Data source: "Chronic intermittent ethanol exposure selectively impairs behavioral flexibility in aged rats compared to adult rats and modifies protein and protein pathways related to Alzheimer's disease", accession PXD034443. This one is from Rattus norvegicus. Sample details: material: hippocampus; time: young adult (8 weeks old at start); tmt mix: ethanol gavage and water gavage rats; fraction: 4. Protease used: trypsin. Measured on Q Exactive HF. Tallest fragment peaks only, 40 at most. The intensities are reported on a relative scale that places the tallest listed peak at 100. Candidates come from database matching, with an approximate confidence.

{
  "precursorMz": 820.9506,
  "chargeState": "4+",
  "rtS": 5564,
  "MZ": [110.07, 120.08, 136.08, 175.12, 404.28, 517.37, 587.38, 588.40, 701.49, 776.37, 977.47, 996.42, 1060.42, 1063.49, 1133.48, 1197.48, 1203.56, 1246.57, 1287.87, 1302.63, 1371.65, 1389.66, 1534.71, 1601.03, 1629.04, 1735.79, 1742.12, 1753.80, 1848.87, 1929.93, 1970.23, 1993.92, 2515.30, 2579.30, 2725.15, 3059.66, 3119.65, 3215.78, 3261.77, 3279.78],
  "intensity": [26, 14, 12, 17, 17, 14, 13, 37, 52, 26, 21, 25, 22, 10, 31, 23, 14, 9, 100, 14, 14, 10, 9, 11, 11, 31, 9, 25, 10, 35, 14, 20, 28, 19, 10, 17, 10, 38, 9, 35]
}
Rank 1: [+304.2071]-VLALPGK[+304.2071]PPFLTQLHSC[+57.0215]FQTM[+15.9949]DR
Confidence in the match: 0.90
Other possibilities: none
Monoisotopic mass: 3279.7757 Da; Precursor error: -0.7 ppm; Bond coverage: 10 of 22; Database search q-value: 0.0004; Residues whose order the peaks leave open: P5-K7, P8-F10, T12-L14, S16-D22
Peak annotations: y1 (175.12) | y8 (1060.42) | y9 (1197.48) | y16 (1993.92) | b1 (404.28) | b2 (517.37) | b3 (588.40) | b4 (701.49) | b7 (1287.87) | b10 (1629.04) | b11 (1742.12) | y8-CH4SO (996.42) | y9-CH4SO (1133.48) | y10-CH4SO (1246.57) | y16-CH4SO (1929.93) | internal-PGK[+304.2071] (587.38) | imm H (110.07) | imm F (120.08)